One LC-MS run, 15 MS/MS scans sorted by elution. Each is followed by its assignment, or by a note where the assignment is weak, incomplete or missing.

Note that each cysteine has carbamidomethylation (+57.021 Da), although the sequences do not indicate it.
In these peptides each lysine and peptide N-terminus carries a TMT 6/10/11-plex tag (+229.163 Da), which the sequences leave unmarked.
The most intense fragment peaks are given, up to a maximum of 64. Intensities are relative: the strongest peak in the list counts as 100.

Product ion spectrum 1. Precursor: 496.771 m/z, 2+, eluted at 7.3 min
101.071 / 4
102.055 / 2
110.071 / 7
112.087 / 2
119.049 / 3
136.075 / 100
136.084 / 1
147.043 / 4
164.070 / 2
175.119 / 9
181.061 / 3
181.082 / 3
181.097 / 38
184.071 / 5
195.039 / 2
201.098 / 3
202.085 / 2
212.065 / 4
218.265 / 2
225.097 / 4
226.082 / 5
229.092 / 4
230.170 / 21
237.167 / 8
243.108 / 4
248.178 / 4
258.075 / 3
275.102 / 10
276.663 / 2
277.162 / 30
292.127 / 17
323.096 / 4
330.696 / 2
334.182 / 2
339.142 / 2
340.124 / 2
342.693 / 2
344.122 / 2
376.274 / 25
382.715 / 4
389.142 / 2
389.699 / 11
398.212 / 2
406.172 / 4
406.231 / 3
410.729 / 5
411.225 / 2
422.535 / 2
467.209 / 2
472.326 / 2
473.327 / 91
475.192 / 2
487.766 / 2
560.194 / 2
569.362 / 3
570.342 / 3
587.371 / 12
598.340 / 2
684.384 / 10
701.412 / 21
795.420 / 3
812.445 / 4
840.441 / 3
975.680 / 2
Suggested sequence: no reliable match

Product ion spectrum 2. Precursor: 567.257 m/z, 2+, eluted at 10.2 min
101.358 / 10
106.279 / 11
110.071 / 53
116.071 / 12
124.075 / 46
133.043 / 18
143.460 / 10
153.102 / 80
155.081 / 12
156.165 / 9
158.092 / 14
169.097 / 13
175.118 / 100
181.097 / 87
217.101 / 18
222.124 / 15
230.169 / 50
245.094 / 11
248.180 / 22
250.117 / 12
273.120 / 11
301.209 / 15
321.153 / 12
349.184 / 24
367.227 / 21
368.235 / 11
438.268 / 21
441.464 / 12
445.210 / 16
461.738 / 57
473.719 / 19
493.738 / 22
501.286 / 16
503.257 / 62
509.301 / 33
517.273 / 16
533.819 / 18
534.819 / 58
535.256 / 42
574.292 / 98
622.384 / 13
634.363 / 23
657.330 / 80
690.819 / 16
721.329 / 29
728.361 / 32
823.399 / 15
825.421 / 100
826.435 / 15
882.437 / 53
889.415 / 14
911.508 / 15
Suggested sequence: none found

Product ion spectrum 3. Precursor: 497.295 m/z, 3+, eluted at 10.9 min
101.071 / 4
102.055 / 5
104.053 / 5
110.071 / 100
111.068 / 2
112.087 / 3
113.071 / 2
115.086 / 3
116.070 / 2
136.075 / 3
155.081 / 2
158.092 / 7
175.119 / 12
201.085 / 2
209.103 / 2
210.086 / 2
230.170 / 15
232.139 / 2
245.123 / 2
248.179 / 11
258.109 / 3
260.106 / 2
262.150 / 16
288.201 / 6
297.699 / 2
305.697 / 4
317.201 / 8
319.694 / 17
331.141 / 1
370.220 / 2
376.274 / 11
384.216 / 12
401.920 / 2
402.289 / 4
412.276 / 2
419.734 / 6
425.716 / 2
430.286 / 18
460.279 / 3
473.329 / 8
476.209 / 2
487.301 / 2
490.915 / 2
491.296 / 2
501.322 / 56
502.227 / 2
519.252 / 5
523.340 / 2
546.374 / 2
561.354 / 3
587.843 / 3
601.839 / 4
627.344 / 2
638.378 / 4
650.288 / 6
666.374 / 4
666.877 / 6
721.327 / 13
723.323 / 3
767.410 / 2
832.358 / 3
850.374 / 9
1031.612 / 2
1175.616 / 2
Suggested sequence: not identified

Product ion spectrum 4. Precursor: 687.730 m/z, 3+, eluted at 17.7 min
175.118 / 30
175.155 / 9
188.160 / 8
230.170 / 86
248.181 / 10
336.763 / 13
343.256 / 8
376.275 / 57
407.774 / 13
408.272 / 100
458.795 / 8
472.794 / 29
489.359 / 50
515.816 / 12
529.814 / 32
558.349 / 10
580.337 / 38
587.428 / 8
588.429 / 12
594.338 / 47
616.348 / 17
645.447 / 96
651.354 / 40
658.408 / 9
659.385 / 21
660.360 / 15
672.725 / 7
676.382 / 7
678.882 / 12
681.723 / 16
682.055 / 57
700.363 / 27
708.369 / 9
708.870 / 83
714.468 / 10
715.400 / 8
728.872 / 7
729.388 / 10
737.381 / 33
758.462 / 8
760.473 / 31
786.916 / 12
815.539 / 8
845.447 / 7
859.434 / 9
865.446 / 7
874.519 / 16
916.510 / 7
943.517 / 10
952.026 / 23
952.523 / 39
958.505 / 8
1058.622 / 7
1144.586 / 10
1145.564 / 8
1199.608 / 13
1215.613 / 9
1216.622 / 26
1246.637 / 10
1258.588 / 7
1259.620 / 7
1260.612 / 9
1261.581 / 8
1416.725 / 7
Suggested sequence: not identified

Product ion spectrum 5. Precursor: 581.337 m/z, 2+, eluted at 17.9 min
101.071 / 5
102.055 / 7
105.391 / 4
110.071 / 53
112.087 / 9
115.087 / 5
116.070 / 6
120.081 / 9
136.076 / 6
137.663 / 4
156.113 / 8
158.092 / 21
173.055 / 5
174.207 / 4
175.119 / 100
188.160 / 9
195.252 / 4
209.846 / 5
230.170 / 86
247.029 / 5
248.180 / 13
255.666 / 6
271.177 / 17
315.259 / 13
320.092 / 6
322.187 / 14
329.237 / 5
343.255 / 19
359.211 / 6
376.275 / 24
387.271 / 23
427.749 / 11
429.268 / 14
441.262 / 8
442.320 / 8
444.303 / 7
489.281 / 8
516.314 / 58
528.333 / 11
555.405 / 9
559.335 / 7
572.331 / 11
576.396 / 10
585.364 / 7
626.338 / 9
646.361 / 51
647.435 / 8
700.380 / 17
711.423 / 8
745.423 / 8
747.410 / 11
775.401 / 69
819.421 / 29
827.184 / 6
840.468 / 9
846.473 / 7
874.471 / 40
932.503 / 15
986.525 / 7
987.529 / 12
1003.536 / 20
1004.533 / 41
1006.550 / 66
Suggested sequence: LTSDEVIR, 0.85; or none of these, 0.15
Calculated mass: 1160.6604 Da
Backbone bonds with an ion: 6 of 7
Stretches of unproven order: S3-D4
Assigned peaks: 102.055 imm E, 112.087 imm R-NH3, 158.092 y1-NH3, 175.119 y1, 230.170 cleaved tag, 271.177 y2-NH3, 315.259 a1, 343.255 b1, 387.271 y3, 444.303 b2, 516.314 y4, 572.331 precursor-H2O^2+, 646.361 b4, 747.410 a5, 775.401 b5, 819.421 y7, 846.473 a6, 874.471 b6

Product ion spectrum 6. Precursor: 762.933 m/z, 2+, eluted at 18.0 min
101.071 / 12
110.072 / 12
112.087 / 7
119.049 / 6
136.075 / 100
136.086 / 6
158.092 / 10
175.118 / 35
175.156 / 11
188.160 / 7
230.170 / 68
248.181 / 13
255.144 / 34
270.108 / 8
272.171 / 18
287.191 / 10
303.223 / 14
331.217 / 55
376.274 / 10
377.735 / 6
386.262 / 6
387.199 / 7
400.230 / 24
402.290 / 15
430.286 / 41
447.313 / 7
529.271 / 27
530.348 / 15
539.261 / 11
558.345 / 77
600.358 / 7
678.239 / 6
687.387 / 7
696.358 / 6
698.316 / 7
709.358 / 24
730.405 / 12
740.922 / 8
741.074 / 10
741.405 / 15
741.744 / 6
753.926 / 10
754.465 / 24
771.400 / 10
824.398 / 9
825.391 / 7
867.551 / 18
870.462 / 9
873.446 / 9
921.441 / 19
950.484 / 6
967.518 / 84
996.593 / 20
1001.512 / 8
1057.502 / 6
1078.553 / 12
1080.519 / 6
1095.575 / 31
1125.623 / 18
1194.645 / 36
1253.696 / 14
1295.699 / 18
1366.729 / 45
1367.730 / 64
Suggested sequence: no confident match

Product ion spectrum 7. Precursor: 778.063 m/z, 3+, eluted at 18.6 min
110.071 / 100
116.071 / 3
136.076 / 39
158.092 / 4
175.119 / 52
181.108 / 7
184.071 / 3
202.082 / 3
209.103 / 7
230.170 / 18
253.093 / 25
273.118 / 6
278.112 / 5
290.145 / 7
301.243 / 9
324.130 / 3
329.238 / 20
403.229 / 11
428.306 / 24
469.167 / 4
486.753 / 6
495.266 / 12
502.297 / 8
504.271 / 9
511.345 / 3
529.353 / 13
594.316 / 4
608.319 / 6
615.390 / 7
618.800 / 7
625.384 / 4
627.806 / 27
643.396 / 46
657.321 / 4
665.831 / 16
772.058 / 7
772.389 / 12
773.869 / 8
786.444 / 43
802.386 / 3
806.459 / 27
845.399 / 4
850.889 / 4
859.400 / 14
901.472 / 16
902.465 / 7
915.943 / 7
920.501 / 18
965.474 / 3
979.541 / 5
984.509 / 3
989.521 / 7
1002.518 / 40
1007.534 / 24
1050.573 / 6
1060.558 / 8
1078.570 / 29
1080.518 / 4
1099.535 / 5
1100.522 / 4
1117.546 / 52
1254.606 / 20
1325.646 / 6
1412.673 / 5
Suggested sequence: no peptide assigned

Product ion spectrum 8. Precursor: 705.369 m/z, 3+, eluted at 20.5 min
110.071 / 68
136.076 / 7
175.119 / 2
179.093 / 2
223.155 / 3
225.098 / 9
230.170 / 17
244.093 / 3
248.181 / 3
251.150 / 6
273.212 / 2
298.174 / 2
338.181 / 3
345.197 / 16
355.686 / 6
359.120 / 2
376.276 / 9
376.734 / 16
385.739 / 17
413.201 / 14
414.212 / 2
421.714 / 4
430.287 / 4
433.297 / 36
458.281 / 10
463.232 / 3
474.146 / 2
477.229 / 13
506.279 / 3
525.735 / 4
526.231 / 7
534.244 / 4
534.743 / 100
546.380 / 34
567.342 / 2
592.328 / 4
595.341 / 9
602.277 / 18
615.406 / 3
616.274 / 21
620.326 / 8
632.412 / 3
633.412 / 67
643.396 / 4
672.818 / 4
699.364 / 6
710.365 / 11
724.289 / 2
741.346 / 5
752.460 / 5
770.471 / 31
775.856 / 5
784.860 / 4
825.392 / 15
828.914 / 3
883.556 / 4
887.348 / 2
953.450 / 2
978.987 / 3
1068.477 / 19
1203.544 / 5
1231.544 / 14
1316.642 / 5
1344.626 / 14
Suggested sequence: DLDLREFASQSCSK, 0.30; or none of these, 0.70
Assigned peaks: 223.155 y2-H2O^2+, 230.170 cleaved tag, 345.197 b1, 355.686 y4^2+, 376.276 y1, 430.287 a2, 458.281 b2, 463.232 y6^2+, 699.364 precursor-H2O^3+, 710.365 y4, 828.914 y12^2+

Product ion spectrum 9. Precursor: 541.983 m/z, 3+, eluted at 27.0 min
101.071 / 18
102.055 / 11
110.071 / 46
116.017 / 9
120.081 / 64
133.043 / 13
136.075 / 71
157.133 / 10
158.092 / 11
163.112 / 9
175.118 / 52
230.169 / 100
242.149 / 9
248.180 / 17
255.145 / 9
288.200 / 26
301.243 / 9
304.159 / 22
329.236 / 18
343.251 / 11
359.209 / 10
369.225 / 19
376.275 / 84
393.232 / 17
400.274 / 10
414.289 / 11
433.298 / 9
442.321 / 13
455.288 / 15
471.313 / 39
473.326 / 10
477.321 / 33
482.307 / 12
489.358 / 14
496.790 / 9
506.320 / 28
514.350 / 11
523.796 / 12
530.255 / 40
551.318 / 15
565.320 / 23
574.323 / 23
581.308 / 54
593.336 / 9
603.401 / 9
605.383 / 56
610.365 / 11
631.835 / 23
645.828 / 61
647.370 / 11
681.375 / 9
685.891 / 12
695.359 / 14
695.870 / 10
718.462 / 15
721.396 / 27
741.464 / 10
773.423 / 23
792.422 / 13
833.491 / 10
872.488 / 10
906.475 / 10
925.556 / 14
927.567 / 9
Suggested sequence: ALCFANLQTK, 0.90
Calculated mass: 1622.9220 Da
Backbone bonds with an ion: 8 of 9
Stretches of unproven order: A1-L2
Assigned peaks: 101.071 imm Q, 120.081 imm F, 133.043 imm C(cam), 230.169 cleaved tag, 376.275 y1, 414.289 b2, 477.321 y2, 574.323 b3, 605.383 y3, 718.462 y4, 721.396 b4, 792.422 b5, 906.475 b6

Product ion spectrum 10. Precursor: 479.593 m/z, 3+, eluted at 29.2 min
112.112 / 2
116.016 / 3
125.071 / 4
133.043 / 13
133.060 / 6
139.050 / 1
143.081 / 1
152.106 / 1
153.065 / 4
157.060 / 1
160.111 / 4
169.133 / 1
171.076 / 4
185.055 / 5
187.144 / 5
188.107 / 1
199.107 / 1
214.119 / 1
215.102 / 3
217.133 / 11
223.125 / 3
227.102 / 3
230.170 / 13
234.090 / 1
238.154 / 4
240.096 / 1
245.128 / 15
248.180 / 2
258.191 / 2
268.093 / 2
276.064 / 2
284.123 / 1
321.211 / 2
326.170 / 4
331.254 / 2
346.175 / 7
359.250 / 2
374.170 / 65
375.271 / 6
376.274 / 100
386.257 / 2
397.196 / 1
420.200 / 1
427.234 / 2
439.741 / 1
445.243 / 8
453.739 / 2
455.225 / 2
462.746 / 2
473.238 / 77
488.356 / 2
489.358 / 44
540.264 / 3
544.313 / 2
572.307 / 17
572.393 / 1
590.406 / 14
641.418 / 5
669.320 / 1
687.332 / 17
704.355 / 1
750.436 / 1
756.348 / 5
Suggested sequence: unassigned

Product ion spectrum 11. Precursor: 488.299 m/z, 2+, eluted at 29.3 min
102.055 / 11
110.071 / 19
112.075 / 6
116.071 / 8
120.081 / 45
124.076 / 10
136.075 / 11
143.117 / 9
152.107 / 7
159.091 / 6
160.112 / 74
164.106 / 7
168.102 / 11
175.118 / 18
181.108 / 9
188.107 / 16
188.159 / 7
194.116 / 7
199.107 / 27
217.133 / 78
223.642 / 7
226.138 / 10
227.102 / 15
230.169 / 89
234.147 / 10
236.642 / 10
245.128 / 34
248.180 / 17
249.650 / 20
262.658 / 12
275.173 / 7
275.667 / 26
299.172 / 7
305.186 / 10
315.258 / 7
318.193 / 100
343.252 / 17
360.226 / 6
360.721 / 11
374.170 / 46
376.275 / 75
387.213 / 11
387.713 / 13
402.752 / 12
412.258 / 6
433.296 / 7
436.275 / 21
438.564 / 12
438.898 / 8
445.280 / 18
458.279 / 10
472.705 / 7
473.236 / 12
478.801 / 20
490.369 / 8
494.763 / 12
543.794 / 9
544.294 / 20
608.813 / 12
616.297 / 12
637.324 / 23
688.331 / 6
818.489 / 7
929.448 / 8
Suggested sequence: unassigned

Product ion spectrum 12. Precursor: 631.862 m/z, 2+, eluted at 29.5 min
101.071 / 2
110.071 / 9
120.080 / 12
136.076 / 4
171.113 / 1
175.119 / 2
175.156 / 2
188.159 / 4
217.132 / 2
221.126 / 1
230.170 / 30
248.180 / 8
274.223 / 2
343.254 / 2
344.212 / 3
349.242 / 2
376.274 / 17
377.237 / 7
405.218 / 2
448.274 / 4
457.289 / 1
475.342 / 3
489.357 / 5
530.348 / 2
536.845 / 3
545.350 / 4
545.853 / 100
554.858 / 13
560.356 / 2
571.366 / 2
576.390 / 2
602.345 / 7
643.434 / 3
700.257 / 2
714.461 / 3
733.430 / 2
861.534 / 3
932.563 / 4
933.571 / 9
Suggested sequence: no reliable match

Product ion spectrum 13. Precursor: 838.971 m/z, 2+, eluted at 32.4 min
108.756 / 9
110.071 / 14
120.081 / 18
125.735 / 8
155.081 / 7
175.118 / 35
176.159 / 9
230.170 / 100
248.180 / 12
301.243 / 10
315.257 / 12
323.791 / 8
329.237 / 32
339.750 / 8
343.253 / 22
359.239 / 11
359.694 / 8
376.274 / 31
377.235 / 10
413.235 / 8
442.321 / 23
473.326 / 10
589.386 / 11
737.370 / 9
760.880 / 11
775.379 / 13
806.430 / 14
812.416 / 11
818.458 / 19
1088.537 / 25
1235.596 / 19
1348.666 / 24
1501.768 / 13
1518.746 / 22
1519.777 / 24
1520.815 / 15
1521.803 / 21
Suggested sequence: VLFGLCGAAAEALR, 0.75; or none of these, 0.25
Assigned peaks: 120.081 imm F, 175.118 y1, 230.170 cleaved tag, 301.243 a1, 329.237 b1, 359.239 y3, 442.321 b2, 589.386 b3, 1088.537 y11

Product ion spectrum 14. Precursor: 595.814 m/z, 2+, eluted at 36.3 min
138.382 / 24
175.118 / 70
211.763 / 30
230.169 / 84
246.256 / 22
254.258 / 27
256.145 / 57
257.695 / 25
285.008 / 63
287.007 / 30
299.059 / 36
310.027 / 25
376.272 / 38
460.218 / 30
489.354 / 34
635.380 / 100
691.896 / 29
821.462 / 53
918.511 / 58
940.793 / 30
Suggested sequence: none found

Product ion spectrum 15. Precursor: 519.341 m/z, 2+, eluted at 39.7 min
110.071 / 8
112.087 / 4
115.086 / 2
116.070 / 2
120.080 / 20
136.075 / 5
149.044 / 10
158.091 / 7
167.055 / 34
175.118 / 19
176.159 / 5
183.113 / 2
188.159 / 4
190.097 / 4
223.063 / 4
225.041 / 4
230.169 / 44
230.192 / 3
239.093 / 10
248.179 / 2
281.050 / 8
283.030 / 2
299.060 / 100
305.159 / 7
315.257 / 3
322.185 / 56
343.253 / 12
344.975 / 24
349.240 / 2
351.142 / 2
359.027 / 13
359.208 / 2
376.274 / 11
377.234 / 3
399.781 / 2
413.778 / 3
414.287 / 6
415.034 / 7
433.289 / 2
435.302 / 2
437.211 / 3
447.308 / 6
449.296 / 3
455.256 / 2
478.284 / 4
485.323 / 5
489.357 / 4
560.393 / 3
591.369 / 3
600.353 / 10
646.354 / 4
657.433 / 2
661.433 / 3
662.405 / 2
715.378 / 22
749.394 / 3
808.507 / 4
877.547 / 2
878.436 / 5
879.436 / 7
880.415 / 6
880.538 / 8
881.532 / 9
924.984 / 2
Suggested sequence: no reliable match

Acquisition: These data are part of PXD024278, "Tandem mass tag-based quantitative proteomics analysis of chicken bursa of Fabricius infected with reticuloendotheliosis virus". Origin (species): Gallus gallus. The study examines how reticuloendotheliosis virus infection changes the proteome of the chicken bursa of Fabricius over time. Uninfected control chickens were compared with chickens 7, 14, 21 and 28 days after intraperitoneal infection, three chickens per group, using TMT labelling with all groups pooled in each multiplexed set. Experimental condition: strain: specific-pathogen-free chicken; material: bursa of Fabricius; fraction: 5. Peptides were produced with trypsin as the protease. Acquisition details: instrument Q Exactive Plus, fragmentation HCD.